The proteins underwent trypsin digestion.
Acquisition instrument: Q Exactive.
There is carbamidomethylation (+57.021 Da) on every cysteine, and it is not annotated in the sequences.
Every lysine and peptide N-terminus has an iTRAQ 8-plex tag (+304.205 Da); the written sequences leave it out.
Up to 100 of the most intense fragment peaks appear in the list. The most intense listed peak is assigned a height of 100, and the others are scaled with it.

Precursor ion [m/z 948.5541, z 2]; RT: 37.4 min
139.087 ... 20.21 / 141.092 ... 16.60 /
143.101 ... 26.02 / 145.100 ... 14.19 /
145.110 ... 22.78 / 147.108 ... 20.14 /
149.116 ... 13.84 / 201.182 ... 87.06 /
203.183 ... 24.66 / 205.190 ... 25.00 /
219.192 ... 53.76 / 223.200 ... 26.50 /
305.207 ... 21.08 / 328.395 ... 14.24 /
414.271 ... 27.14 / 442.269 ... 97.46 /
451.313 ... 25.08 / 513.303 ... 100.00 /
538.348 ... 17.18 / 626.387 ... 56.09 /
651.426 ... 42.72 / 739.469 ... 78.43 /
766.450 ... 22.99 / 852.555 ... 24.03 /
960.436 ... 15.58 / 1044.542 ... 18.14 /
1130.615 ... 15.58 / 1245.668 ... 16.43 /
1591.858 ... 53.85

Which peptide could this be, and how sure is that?
1) HALIIYDDLSK, 99%

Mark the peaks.
414.271 = a1 | 442.269 = b1 | 451.313 = y1 | 513.303 = b2 | 538.348 = y2 | 626.387 = b3 | 651.426 = y3 | 739.469 = b4 | 766.450 = y4 | 852.555 = b5 | 1044.542 = y6 | 1245.668 = b8

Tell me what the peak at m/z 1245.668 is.
The m/z 1245.668 peak is b8, meaning the first 8 residues (HALIIYDD), charge 1+.

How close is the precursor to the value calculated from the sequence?
The theoretical m/z is 948.5562, which gives an error of -2.2 ppm.